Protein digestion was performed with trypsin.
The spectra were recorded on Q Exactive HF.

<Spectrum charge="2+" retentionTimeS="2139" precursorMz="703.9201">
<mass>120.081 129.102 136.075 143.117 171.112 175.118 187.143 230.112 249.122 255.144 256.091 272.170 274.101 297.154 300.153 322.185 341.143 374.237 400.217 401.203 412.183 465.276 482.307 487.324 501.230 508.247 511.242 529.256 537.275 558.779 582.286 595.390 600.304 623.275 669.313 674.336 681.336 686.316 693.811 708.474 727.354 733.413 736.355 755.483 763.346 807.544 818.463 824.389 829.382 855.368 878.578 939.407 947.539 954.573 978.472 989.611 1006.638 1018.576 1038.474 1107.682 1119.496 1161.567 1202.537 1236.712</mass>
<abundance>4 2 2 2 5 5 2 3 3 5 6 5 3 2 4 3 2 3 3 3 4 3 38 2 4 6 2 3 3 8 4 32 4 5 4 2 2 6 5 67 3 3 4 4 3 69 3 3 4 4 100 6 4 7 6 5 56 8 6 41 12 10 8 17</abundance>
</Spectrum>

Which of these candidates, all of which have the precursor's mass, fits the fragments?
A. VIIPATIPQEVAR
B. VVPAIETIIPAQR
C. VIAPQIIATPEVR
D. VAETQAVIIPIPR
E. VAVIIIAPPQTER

Candidate D.

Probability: 0.99
Annotation: a2 at 143.117 | b2 at 171.112 | y1 at 175.118 | TQ internal at 230.112 | y2-NH3 at 255.144 | y2 at 272.170 | b3 at 300.153 | TQAV internal at 400.217 | b4 at 401.203 | y4-NH3 at 465.276 | y4 at 482.307 | b5 at 529.256 | b6-H2O at 582.286 | y5 at 595.390 | y6 at 708.474 | y7 at 807.544 | y8 at 878.578 | y9-NH3 at 989.611 | y9 at 1006.638 | y10 at 1107.682